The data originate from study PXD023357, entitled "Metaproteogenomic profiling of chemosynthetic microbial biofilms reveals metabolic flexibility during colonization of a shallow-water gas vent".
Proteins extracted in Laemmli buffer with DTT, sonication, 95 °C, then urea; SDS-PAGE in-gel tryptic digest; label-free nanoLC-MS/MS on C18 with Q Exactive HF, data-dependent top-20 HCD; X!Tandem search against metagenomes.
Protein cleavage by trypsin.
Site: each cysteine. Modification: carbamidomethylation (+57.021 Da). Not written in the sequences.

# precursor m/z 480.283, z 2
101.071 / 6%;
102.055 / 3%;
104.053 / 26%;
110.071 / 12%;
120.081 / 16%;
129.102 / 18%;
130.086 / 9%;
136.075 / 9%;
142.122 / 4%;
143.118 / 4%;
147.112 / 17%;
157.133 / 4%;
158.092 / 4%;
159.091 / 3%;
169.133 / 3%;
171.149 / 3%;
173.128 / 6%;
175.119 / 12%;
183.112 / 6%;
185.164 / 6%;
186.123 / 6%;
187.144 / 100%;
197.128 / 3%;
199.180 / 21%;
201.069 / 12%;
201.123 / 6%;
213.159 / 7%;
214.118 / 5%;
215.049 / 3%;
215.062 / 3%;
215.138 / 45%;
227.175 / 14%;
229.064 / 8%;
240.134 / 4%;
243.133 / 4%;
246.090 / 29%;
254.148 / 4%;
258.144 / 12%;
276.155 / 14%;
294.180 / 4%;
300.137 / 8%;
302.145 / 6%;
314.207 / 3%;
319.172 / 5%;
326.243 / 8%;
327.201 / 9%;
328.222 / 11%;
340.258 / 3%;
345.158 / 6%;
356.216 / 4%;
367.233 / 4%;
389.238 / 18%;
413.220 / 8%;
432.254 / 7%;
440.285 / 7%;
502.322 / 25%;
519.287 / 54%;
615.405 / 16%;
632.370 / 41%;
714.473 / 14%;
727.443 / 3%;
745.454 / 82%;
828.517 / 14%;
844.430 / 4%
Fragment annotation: 147.112 = y(1) | 276.155 = y(2) | 389.238 = y(3) | 502.322 = y(4) | 615.405 = y(5) | 714.473 = y(6) | 828.517 = y(7) | 246.090 = b(2) | 345.158 = b(3) | 129.102 = y(1)-H2O | 130.086 = y(1)-NH3 | 258.144 = y(2)-H2O | 229.064 = b(2)-NH3 | 326.243 = int(VIL) | 327.201 = int(NVI) | 340.258 = int(ILL) | 356.216 = int(LLE) | 440.285 = int(NVIL) | 102.055 = imm(E) | 104.053 = imm(M)
Possible identities:
1. MNVILLEK | 0.99
Mods: none
Molecular formula: C43H78N10O12S
Matched intensity: 31%
Bonds covered: 7 of 7
Measured neutral mass: 958.551 Da
Order taken from the database: none